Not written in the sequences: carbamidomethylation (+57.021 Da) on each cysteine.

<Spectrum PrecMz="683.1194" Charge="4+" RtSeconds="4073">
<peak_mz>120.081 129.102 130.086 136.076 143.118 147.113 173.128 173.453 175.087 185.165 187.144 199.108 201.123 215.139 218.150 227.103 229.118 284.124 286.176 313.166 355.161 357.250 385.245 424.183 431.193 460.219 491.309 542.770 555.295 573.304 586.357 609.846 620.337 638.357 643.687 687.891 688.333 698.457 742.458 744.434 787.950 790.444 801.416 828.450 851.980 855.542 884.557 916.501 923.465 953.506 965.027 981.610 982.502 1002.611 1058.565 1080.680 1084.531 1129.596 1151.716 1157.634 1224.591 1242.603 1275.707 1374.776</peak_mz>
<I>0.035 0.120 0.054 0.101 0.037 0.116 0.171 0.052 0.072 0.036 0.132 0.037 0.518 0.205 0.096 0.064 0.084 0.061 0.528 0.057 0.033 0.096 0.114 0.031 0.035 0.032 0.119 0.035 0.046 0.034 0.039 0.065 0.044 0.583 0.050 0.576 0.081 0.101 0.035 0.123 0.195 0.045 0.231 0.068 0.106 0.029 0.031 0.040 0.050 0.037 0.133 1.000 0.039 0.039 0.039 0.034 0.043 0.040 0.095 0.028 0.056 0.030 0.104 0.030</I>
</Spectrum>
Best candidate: DIW(+15.99)KELPEGASLVGSEFIRPSALAK
Confidence: 90%
Modified residues: oxidation on W3; Chemical formula: C124H197N31O38; Theoretical neutral mass: 2728.4436 Da; Precursor error: +1.8 ppm; Backbone bonds with an ion: 18 of 24; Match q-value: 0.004; Protein match: Aldehyde oxidoreductase (SMUL_2101, A0AA86AMD8); Species: Sulfurospirillum multivorans; Residues whose order the peaks leave open: D1-I2, K4-E5, S15-E16, P20-L23
Fragment assignments:
* 120.081 = Imm-F
* 129.102 = y1-H2O
* 130.086 = y1-NH3
* 147.113 = y1
* 199.108 = int PE-CO
* 201.123 = a2
* 218.150 = y2
* 227.103 = int PE
* 229.118 = b2
* 284.124 = int PEG
* 355.161 = int PEGA
* 385.245 = y4-NH3
* 431.193 = b3
* 460.219 = int W(+15.99)KE
* 542.770 = b9(2+)
* 573.304 = int IW(+15.99)KE
* 586.357 = y6
* 609.846 = y11(2+)
* 638.357 = y12(2+)
* 643.687 = y19(3+)
* 687.891 = y13(2+)
* 688.333 = b5
* 742.458 = y7
* 744.434 = y14(2+)
* 787.950 = y15(2+)
* 801.416 = b6
* 851.980 = y17(2+)
* 855.542 = y8
* 916.501 = y18(2+)
* 965.027 = y19(2+)
* 1002.611 = y9
* 1084.531 = b9
* 1224.591 = b11-H2O
* 1242.603 = b11
* 1275.707 = y12
* 1374.776 = y13

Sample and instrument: Organisms in this study: Sulfurospirillum multivorans and Sulfurospirillum cavolei NBRC 109482. Experimental condition: material: cells; extract: crude extract, short SDS gel cleanup. The protease here was trypsin. Spectra were recorded on Orbitrap Fusion using HCD fragmentation.